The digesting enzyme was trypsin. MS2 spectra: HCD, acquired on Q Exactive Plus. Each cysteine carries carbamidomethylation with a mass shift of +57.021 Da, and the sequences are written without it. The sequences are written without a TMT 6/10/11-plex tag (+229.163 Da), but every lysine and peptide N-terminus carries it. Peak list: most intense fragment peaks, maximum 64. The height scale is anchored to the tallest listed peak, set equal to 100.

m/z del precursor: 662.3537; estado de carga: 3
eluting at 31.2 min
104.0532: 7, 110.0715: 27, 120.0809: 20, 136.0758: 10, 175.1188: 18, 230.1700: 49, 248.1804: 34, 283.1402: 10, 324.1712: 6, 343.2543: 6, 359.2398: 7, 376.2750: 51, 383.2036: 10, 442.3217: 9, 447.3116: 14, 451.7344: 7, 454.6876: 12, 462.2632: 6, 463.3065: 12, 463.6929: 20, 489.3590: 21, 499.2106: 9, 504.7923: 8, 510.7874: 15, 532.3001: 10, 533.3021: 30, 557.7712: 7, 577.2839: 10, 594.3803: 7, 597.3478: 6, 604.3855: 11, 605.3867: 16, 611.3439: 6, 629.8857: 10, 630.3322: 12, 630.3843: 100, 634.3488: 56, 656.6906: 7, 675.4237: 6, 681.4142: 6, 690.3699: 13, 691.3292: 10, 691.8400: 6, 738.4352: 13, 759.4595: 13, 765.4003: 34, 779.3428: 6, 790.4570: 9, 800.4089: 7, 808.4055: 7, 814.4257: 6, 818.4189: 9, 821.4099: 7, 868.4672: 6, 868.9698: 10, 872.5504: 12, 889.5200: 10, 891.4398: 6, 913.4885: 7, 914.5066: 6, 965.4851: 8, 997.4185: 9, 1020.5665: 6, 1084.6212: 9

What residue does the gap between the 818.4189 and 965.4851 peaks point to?
The step is 147.0662; phenylalanine (F) has residue mass 147.0684 and matches it.

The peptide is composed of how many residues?
16 residues.

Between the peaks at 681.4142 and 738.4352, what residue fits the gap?
The spacing comes out at 57.0210. That corresponds to glycine (G), residue mass 57.0215.

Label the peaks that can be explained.
y(1) +K at 376.2750, y(2) +A at 447.3116, y(3) +F at 594.3803, y(4) +S at 681.4142, y(5) +G at 738.4352, y(7)^2 +GQ at 462.2632, y(8) +P at 1020.5665, y(8)^2 at 510.7874, b(7) at 818.4189, b(8) +F at 965.4851, b(7)-H2O at 800.4089, imm. F at 120.0809, tag ion at 230.1700

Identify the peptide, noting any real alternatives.
AANASSSFPGQGSFAK (99%)
Probable second peptide in the scan: VLYPGLPDHPGHDIAR/3 at m/z 662.70, with y(1) at 175.1188, y(3) at 359.2398, b(2) at 442.3217, b(3) at 605.3867, b(5) at 759.4595, y(7) at 765.4003, b(8) at 1084.6212